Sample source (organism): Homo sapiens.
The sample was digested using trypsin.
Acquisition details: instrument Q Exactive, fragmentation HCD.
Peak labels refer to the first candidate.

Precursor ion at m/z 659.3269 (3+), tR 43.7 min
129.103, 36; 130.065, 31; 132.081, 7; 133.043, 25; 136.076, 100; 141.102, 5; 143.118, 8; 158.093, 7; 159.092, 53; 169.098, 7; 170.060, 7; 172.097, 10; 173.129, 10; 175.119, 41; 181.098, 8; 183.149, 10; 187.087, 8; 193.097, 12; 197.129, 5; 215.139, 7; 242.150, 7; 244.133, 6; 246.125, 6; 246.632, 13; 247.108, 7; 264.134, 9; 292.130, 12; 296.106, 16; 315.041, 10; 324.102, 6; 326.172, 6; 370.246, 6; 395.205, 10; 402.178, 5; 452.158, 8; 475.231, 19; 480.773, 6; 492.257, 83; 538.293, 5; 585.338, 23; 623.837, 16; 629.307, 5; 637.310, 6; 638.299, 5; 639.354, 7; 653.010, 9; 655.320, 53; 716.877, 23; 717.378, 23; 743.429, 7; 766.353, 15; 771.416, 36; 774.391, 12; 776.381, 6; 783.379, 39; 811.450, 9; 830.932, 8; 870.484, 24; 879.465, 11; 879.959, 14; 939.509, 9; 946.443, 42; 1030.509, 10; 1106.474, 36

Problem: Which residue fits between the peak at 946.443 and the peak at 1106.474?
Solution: Delta = 160.031; match: cysteine (C) with carbamidomethylation (residue mass 160.031).

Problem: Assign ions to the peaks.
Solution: 175.12 = y(1), 395.21 = y(3), 492.26 = y(4), 246.63 = y(4)²⁺, 655.32 = y(5), 783.38 = y(6), 946.44 = y(7), 1106.47 = y(8), 370.25 = b(3), 585.34 = b(6), 771.42 = b(7), 870.48 = b(8), 1030.51 = b(9), 158.09 = y(1)-NH3, 475.23 = y(4)-NH3, 638.30 = y(5)-NH3, 766.35 = y(6)-NH3, 242.15 = internal-IQ, 264.13 = internal-YQ-CO, 292.13 = internal-YQ, 296.11 = internal-C[Carbamidomethyl]Y-CO, 324.10 = internal-C[Carbamidomethyl]Y, 402.18 = internal-SGAW, 452.16 = internal-C[Carbamidomethyl]YQ, 133.04 = Imm-C(cam), 136.08 = Imm-Y, 159.09 = Imm-W

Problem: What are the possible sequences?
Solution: KIQSGAWVC[Carbamidomethyl]YQYPGYR
Certainty: 0.99
Alternative assignments: none in contention

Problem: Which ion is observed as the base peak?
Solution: Ion: Imm-Y. m/z: 136.076. Corresponds to the immonium ion of tyrosine.